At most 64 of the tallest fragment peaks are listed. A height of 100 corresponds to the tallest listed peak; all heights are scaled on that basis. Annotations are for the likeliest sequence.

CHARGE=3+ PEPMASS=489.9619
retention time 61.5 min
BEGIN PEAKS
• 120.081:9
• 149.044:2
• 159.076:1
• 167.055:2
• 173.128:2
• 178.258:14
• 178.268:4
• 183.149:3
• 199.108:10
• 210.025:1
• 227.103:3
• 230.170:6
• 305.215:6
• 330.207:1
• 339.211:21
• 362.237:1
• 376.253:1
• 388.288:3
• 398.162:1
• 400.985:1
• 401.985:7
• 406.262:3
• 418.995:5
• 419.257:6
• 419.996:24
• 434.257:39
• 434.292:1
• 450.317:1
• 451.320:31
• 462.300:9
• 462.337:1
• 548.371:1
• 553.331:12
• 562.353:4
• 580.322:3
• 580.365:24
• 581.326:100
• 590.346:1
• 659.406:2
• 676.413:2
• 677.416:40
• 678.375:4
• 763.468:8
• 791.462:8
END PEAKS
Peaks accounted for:
451.320: y1 +K[TMTpro]
580.365: y2 +E
677.416: y3 +P
339.211: y3(2+)
434.257: b1 +[TMTpro]-E
581.326: b2 +F
678.375: b3 +P
791.462: b4 +L
434.292: y1-NH3
562.353: y2-H2O
659.406: y3-H2O
330.207: y3-H2O(2+)
406.262: a1
553.331: a2
763.468: a4
199.108: int(PE-CO)
227.103: int(PE)
120.081: imm F
305.215: intact tag
Candidate: [TMTpro]-EFPLPEK[TMTpro], probability 0.98
Modified residues: a TMTpro tag on the N-terminus and a TMTpro tag on K7; Chemical formula: C57[13C]14H112N10[15N]4O18; Calculated monoisotopic mass: 1466.8630 Da; Precursor error: +0.6 ppm; Share of listed intensity explained: 76%; Bonds covered: 6 of 6; Protein's organism: Mus musculus; Observed mass: 1466.864 Da; Stretches of unproven order: none

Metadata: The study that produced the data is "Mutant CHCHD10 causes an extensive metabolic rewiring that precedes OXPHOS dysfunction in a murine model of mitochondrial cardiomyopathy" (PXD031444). The origin of the sample is Mus musculus. Recorded for this sample: material: heart. The proteins underwent trypsin digestion. Spectra were recorded on Orbitrap Fusion Lumos using HCD fragmentation.